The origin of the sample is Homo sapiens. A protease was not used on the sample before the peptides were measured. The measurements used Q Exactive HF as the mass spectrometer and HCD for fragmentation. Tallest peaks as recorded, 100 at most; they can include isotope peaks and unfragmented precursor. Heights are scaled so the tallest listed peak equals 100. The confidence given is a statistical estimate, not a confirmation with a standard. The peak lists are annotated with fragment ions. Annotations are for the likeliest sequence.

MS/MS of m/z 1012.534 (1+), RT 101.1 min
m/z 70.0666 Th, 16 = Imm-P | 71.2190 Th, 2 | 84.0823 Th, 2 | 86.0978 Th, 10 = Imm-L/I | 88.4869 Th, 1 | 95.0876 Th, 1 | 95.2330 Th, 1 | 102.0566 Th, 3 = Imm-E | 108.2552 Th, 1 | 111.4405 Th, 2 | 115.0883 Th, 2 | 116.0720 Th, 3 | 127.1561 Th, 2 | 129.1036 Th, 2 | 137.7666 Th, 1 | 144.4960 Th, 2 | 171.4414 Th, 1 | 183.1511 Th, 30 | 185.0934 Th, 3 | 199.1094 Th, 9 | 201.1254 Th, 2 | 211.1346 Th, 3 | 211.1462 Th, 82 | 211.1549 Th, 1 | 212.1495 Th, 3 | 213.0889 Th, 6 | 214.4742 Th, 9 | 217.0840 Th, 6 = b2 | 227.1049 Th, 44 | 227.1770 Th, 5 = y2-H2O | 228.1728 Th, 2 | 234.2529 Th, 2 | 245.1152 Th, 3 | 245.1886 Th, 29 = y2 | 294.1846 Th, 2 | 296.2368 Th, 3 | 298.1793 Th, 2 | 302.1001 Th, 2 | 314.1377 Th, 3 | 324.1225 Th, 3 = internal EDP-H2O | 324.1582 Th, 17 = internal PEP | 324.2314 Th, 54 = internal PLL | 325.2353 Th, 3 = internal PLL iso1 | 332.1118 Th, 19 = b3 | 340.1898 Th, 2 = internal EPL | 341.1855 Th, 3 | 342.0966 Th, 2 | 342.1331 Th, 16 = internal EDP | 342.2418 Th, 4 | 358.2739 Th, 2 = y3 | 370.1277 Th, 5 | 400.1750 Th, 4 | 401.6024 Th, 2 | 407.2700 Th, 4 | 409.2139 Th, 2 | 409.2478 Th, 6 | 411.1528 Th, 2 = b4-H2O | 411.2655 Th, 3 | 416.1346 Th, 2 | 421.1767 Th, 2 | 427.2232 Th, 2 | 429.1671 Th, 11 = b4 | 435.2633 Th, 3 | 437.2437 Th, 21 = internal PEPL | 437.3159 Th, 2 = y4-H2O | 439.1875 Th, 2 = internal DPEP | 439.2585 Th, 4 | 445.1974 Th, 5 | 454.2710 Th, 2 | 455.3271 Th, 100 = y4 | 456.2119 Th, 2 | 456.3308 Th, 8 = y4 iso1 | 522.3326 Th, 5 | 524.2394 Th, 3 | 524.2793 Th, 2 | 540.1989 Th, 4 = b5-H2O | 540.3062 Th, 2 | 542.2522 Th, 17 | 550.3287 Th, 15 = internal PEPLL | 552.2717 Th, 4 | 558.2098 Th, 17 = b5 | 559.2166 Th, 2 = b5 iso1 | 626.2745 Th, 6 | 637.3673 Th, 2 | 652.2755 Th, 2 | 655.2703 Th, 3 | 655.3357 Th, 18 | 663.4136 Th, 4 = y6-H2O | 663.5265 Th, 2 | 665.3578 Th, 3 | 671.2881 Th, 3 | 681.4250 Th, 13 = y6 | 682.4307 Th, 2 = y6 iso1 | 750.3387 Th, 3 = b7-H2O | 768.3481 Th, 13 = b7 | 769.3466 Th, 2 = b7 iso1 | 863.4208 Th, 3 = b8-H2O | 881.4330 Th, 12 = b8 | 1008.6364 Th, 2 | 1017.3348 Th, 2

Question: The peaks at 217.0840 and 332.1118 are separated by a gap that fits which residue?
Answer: The match is aspartate (D): gap 115.0278, residue mass 115.0269.

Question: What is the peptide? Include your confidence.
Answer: SEDPEPLLL - 99%

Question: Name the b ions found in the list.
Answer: b2, b3, b4, b5, b7 and b8.

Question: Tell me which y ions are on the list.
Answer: y2, y3, y4 and y6.